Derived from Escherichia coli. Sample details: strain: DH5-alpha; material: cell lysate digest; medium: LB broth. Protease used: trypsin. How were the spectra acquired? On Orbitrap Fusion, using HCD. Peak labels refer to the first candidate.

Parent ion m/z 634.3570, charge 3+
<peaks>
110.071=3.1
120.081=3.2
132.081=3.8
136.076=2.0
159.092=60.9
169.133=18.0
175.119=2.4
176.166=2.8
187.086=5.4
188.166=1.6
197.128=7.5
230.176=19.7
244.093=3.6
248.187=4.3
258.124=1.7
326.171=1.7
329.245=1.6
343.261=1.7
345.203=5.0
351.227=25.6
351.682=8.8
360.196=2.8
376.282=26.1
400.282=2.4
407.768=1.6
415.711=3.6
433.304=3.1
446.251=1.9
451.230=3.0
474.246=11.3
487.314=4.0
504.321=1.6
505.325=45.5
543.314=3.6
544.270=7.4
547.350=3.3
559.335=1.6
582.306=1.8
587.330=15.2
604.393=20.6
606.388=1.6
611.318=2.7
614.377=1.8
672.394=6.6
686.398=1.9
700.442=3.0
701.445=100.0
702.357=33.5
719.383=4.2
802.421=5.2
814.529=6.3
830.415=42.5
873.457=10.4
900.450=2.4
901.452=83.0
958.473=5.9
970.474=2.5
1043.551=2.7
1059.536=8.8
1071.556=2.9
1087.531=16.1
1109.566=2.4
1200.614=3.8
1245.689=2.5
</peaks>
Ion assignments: y1 +K(tmt) = 376.282; y2 +E = 505.325; y3 +V = 604.393; y4 +P = 701.445; y4(2+) = 351.227; y5 +L = 814.529; y5(2+) = 407.768; b1 +(tmt)-D = 345.203; b2 +E = 474.246; b3 +L = 587.330; b4 +D = 702.357; b5 +Q = 830.415; b6 +A = 901.452; b7 +W = 1087.531; b8 +L = 1200.614; y2-18 = 487.314; a2 = 446.251; a3 = 559.335; a5 = 802.421; a6 = 873.457; a7 = 1059.536; internal PV-28 = 169.133; internal PV = 197.128; internal DQ = 244.093; internal AW = 258.124; internal PVE = 326.171; immonium W = 159.092
Top hit: (tmt)-DELDQAWLPVEK(tmt) (high, 99%)
Formula: C81[13C]8H139N17[15N]2O26
Calculated monoisotopic mass: 1900.0348 Da
Mass error: +7.6 ppm
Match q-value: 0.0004
Source protein: 2,3-bisphosphoglycerate-dependent phosphoglycerate mutase (gpmA, P62709)
Protein's organism: Escherichia coli